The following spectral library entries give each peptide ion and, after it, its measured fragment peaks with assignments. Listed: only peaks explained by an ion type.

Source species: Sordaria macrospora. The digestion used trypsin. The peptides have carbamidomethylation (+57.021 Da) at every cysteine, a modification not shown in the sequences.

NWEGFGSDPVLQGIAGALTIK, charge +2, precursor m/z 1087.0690
BEGIN PEAKS
159.092(0.186) [Imm-W]
197.128(0.052) [int PV]
273.134(0.708) [a_2]
284.103(0.269) [b_2-17]
301.130(0.637) [b_2]
361.247(0.141) [y_3]
413.141(0.059) [b_3-17]
430.171(0.364) [b_3]
438.269(0.063) [int PVLQ]
470.169(0.082) [b_4-17]
474.329(0.184) [y_4]
487.193(0.252) [b_4]
602.389(0.300) [y_6]
673.421(0.431) [y_7]
843.526(0.749) [y_9]
954.557(0.113) [y_10-17]
971.583(0.254) [y_10]
1084.671(0.188) [y_11]
1280.803(1.000) [y_13]
1395.822(0.269) [y_14]
1539.855(0.565) [y_16]
1872.980(0.147) [y_19]
END PEAKS
P(correct): 0.99

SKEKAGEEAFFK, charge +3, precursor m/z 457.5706
BEGIN PEAKS
102.055(0.045) [Imm-E]
120.081(0.484) [Imm-F]
129.102(1.000) [y_1-18]
130.087(0.179) [y_1-17]
147.113(0.207) [y_1]
187.071(0.012) [int GE]
198.125(0.023) [b_2-18]
199.108(0.011) [b_2-17]
216.134(0.068) [b_2]
228.134(0.012) [b_4-18^2+]
240.134(0.146) [int KE-18]
258.109(0.022) [int AGE]
258.145(0.020) [int KE]
263.653(0.015) [b_5-18^2+]
294.181(0.162) [y_2]
311.172(0.031) [int EKA-18]
327.164(0.015) [b_3-18]
329.182(0.044) [int EKA]
345.176(0.021) [b_3]
441.250(0.105) [y_3]
465.729(0.013) [b_9^2+]
512.287(0.118) [y_4]
526.297(0.015) [b_5-18]
539.269(0.013) [b_10^2+]
578.286(0.041) [y_10^2+]
641.328(0.146) [y_5]
730.375(0.023) [b_7]
770.371(0.029) [y_6]
827.393(0.140) [y_7]
859.418(0.015) [b_8]
898.433(0.214) [y_8]
930.459(0.113) [b_9]
1026.526(0.080) [y_9]
1077.517(0.047) [b_10]
1137.556(0.203) [y_10-18]
1266.628(0.073) [y_11-17]
1283.662(0.067) [y_11]
1370.691(0.249) [precursor]
END PEAKS
P(correct): 0.99